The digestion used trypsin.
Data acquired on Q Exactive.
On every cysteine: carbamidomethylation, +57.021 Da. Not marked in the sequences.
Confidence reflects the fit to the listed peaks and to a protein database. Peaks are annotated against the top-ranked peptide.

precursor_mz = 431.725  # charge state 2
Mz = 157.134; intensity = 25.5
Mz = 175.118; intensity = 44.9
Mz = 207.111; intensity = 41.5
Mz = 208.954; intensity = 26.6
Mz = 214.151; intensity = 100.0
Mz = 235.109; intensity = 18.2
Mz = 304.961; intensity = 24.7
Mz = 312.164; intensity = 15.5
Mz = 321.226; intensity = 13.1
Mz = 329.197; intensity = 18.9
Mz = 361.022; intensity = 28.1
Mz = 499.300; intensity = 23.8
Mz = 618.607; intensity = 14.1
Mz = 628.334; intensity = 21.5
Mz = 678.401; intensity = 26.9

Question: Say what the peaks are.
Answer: y1 at 175.118, a2 at 207.111, b2 at 235.109, y3-NH3 at 312.164, y3 at 329.197, y5 at 499.300, y6 at 628.334

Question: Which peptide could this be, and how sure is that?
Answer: {"YAEGLPGR": "99%"}

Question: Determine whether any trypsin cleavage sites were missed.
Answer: It has none.

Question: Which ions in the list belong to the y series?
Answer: y1, y3, y5 and y6.

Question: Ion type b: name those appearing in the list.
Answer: b2.

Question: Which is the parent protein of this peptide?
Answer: Serine hydroxymethyltransferase 1 (glyA1, P9WGI9), residues 64 to 71.